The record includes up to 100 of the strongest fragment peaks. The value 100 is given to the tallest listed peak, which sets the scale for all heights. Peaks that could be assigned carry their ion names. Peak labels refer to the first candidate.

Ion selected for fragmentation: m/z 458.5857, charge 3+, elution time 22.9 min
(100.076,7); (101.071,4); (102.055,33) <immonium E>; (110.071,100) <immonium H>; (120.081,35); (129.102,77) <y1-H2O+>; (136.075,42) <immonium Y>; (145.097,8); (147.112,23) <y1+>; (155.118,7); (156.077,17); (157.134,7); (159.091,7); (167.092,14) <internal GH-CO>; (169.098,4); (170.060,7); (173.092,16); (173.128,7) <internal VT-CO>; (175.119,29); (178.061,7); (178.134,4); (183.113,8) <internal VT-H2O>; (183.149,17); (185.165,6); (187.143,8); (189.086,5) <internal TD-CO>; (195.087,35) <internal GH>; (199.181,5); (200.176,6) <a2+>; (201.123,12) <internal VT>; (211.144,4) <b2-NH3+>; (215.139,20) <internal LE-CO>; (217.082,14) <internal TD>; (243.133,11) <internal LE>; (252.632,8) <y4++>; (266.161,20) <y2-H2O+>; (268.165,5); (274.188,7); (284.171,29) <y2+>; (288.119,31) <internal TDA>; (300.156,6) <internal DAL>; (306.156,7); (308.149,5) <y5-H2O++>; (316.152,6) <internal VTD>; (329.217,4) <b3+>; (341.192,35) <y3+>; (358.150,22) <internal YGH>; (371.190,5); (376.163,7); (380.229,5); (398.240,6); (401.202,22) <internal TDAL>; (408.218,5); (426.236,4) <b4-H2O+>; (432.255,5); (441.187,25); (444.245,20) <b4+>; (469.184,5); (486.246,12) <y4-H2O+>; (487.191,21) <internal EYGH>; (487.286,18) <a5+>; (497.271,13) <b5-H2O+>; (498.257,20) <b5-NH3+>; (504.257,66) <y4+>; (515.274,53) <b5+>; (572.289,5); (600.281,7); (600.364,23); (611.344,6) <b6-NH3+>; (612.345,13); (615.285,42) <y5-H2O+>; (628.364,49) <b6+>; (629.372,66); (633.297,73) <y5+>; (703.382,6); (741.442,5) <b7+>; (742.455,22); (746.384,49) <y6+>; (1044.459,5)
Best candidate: KVTDALLEYGHK
Probability correct: 99%
Intensity explained: 71%

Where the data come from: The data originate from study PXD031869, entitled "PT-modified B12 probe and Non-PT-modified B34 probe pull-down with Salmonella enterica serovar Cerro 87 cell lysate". Source organism: Salmonella enterica subsp. enterica serovar Cerro. Streptavidin bead pull-down with biotinylated DNA probes, SDS-PAGE, in-gel trypsin digestion, Strata X desalting, nano-LC C18 (44 min gradient), Q Exactive HCD MS/MS, Mascot search. Recorded for this sample: strain: Cerro 87; material: cell lysate pull-down; medium: LB; treatment: PT-modified DNA probe B12 pull-down. Proteolytic enzyme: trypsin. Source instrument: Q Exactive.